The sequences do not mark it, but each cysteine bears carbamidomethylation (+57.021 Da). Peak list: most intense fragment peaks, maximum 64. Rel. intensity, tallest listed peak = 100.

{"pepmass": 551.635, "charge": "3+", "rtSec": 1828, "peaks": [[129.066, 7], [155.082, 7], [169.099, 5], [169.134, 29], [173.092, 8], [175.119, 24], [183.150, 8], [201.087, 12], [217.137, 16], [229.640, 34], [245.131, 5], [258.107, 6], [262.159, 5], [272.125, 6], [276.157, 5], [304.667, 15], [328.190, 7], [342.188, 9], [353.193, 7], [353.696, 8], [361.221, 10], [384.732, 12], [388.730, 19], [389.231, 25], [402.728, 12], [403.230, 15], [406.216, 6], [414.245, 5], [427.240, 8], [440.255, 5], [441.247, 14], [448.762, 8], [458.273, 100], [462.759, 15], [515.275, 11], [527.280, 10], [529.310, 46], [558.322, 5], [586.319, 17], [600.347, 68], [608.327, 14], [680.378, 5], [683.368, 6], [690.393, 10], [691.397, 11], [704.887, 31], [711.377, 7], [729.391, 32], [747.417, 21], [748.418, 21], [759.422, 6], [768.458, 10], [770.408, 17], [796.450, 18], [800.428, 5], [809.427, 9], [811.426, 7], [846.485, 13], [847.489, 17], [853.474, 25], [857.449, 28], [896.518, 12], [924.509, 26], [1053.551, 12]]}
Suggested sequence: LMNRAPLGAEAAPSVR, probability 99%
Monoisotopic mass: 1651.8828 Da
Explained intensity: 67%
Stretches of unproven order: N3-R4, S14-V15
Fragment annotation:
* 129.066 = internal-GA
* 169.099 = internal-AP
* 173.092 = internal-AE-CO
* 175.119 = y1
* 201.087 = internal-AE
* 217.137 = a2
* 229.640 = y4++
* 245.131 = b2
* 258.107 = internal-GAE
* 272.125 = internal-AEA
* 342.188 = b6++
* 361.221 = y3
* 427.240 = b8++
* 441.247 = y4-NH3
* 458.273 = y4
* 462.759 = b9++
* 515.275 = b4
* 527.280 = b10++
* 529.310 = y5
* 558.322 = a5
* 586.319 = b5
* 600.347 = y6
* 683.368 = b6
* 704.887 = y14++
* 711.377 = y7-H2O
* 729.391 = y7
* 768.458 = a7
* 770.408 = y15++
* 796.450 = b7
* 800.428 = y8
* 853.474 = b8
* 857.449 = y9
* 896.518 = a9
* 924.509 = b9
* 1053.551 = b10
Likely also present: RLSGHGPVVGPAFTVR (3+, m/z 550.65): b4 414.245, b6 608.327, y6 690.393, y7 747.417, y8 846.485

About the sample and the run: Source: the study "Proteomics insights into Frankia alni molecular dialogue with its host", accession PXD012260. Organism(s): Frankia alni ACN14a. Experimental condition: strain: ACN14a. Cleaved with trypsin. Instrument used: Q Exactive.